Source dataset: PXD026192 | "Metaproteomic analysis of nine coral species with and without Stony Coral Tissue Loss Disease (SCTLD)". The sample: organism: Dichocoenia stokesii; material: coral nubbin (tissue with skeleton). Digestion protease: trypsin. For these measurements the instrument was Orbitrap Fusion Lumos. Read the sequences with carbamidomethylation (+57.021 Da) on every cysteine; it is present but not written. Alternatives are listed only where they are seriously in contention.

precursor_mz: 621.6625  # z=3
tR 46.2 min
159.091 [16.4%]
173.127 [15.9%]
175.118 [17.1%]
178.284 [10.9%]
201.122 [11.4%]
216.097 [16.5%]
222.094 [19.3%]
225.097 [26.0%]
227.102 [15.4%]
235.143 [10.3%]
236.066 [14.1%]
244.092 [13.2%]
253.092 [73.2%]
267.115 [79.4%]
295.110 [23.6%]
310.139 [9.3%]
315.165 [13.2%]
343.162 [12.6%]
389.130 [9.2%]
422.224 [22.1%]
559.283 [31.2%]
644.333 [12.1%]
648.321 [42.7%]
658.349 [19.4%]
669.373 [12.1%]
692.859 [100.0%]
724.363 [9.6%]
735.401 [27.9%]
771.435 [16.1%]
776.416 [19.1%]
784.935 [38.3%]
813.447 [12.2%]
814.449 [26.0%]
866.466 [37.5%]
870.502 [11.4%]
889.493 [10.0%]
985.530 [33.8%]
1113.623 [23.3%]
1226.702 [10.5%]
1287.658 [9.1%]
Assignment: MYVDQLKDVLVHSTSK (confidence 99%)
Modifications: none
Elemental formula: C82H135N21O26S
Precursor neutral mass: 1861.966 Da
Fragment assignments: 422.224 y4, 559.283 y5, 658.349 y6, 771.435 y7, 870.502 y8, 985.530 y9, 1113.623 y10, 1226.702 y11, 735.401 y13²⁺, 784.935 y14²⁺, 866.466 y15²⁺, 295.110 b2, 669.373 y12-NH3²⁺, 776.416 y14-NH3²⁺, 1287.658 b11-NH3, 644.333 b11-NH3²⁺, 267.115 a2, 216.097 int DQ-CO, 225.097 int HS, 244.092 int DQ, 343.162 int VDQ